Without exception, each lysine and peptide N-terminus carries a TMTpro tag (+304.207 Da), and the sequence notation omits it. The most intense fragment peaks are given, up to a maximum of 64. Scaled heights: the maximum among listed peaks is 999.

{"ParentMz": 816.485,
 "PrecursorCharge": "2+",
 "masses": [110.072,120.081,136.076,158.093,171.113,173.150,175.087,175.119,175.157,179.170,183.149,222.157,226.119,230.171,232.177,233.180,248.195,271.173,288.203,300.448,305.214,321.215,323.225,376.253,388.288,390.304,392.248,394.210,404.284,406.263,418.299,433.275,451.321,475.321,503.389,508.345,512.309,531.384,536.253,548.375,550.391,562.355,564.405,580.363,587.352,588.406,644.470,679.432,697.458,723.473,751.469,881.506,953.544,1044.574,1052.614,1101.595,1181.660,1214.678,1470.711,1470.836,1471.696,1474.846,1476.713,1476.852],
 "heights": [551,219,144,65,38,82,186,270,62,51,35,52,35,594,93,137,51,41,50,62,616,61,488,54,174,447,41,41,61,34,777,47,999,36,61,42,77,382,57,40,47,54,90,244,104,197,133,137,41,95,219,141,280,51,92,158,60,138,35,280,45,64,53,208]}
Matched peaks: y1 +K (451.321), y2 +E (580.363), y3 +V (679.432), y4 +W(ox) (881.506), y5 +Y (1044.574), y6 +G (1101.595), y7 +I (1214.678), b1 +I (418.299), b2 +I (531.384), b3 +G (588.406), b4 +Y (751.469), b5 +W(ox) (953.544), b6 +V (1052.614), b7 +E (1181.660), y2-H2O (562.355), a1 (390.304), a2 (503.389), a4 (723.473), int(IG) (171.113), int(IGYW(ox)) (536.253), immonium Y (136.076), cleaved tag (305.214)
Candidate sequences:
- IIGYW(ox)VEK	highly likely, 90%
Formula: C66[13C]14H124N12[15N]4O19 | Theoretical neutral mass: 1630.9580 Da | Backbone bonds with an ion: 7 of 7 | Protein: Titin (TTN, Q8WZ42) | Residues: 29799-29806 | Neutral mass: 1630.955 Da

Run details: The sample derives from Homo sapiens. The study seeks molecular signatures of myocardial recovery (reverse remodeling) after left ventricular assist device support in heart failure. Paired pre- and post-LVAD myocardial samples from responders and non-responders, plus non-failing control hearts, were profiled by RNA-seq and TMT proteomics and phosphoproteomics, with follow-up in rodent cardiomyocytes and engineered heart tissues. Heart tissue reduced/alkylated (TCEP, chloroacetamide), SP3 Lys-C/trypsin digestion, TiO2 then Fe-NTA phosphopeptide enrichment, TMTpro labelling, high-pH reversed-phase fractionation into 12 fractions, nanoLC C18 on Q Exactive HF-X, DDA top15 HCD. Enzymatic digestion was performed using trypsin. Analysis was carried out on Q Exactive HF-X. The peak lists were processed by MaxQuant, which moves fragments of known charge to their 1+ m/z.